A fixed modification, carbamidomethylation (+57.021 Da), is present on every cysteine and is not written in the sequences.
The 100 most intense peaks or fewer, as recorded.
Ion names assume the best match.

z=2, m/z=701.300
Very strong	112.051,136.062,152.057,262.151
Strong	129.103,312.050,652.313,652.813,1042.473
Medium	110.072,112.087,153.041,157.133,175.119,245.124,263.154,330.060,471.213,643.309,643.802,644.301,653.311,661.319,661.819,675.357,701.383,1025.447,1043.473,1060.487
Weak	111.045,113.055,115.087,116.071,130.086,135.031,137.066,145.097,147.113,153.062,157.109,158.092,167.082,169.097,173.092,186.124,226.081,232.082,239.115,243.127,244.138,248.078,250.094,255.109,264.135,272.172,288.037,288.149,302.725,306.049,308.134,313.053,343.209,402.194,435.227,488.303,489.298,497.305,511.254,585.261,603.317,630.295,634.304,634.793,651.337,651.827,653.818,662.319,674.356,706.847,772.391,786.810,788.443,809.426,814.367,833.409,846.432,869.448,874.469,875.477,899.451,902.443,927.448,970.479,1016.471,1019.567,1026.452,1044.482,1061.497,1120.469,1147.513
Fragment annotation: [(262.151, "y2"), (652.313, "precursor-98^2"), (652.813, "precursor-98^2 13C"), (1042.473, "b9-98"), (175.119, "y1"), (1043.473, "b9-98 13C"), (653.311, "precursor-98^2 13C2"), (112.087, "Imm-R-17"), (263.154, "y2 13C"), (245.124, "y2-17"), (471.213, "b4-98"), (158.092, "y1-17"), (157.109, "y1-18"), (1044.482, "b9-98 13C2"), (288.149, "b2"), (1147.513, "y10-98"), (653.818, "precursor-98^2 13C3"), (402.194, "b3"), (833.409, "y7"), (585.261, "b5-98"), (814.367, "b7-98"), (244.138, "y2-18"), (927.448, "b8-98"), (1016.471, "y9-98")]
Plausible peptides: {"RMNS(ph)NQTLDSR": "98%"}
Modifications: phosphorylation on S4
Elemental formula: C50H89N20O23PS
Calculated mass: 1400.5868 Da
Explained intensity: 33%
Protein: Exocyst complex component Sec3 (NCU09869, V5IM27)
Location: 325-335
Species: Neurospora crassa
Precursor neutral mass: 1400.585 Da

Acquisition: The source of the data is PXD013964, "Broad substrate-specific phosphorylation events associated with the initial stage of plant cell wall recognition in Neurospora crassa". Taxonomy: Neurospora crassa. Proteins were digested with trypsin. Instrument = Q Exactive.